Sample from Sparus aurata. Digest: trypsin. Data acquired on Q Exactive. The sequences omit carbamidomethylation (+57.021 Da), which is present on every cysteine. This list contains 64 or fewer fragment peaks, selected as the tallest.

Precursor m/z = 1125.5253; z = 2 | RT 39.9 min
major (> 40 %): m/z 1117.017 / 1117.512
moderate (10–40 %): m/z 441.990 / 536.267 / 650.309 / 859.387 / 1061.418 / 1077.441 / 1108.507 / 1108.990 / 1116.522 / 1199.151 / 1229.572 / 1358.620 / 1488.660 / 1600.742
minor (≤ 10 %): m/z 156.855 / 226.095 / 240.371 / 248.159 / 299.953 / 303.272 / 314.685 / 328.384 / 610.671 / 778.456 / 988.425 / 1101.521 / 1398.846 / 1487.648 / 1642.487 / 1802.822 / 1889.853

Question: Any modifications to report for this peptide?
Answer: No, nothing to report.

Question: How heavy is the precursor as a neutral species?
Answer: The calculation (m/z − 1.00728) × 2 returns 2249.036 Da.

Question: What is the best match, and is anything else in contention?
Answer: QTQTERDELQEEINSSNTK
Match confidence: 99%

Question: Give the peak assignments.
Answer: 248.159 y(2), 536.267 y(5), 650.309 y(6), 859.387 b(7), 988.425 b(8), 1101.521 b(9), 1116.522 precursor-H2O²⁺, 1117.017 precursor-NH3²⁺, 1117.512 precursor-NH3²⁺ iso1, 1229.572 b(10), 1358.620 b(11), 1487.648 b(12), 1488.660 y(13)-H2O, 1600.742 b(13)

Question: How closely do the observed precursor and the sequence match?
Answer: The calculated m/z comes out at 1125.5277, for an error of -2.1 ppm.

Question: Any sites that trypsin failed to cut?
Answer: 1 in total, after R6.

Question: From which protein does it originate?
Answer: Myosin-9 (MYH9, A0A671YDP7), residues 1724 to 1742.

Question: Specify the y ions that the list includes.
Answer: y2, y5 and y6.